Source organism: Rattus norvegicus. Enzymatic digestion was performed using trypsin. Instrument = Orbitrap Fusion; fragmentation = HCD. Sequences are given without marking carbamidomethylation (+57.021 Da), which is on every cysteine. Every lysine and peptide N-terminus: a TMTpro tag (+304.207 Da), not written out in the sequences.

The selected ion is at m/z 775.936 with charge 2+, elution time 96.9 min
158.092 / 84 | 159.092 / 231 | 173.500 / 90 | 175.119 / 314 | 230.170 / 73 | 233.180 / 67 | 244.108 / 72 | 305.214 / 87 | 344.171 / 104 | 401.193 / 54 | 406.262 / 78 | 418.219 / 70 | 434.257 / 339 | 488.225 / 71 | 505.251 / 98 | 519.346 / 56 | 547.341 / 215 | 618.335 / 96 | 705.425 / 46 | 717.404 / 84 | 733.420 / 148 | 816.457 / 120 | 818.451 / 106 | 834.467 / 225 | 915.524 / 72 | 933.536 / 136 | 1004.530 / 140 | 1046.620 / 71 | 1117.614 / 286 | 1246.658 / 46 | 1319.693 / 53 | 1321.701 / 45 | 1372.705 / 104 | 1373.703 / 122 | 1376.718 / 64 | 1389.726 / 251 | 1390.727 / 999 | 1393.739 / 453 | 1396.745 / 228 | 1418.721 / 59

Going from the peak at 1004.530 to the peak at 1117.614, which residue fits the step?
Peak-to-peak difference 113.084; matches leucine or isoleucine (L/I), residue mass 113.084.

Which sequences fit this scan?
#1 ELWTVLSGWR (prob. 0.99)

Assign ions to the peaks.
175.119 is y1, 418.219 is y3, 505.251 is y4, 618.335 is y5, 717.404 is y6, 818.451 is y7, 1004.530 is y8, 1117.614 is y9, 434.257 is b1, 547.341 is b2, 733.420 is b3, 834.467 is b4, 933.536 is b5, 1046.620 is b6, 158.092 is y1-NH3, 344.171 is y2-NH3, 401.193 is y3-NH3, 488.225 is y4-NH3, 816.457 is b4-H2O, 915.524 is b5-H2O, 406.262 is a1, 519.346 is a2, 705.425 is a3, 244.108 is internal-GW, 159.092 is imm. W, 305.214 is cleaved tag

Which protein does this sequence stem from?
Sorcin (Sri, A0ABK0LNI2), residues 137 to 146.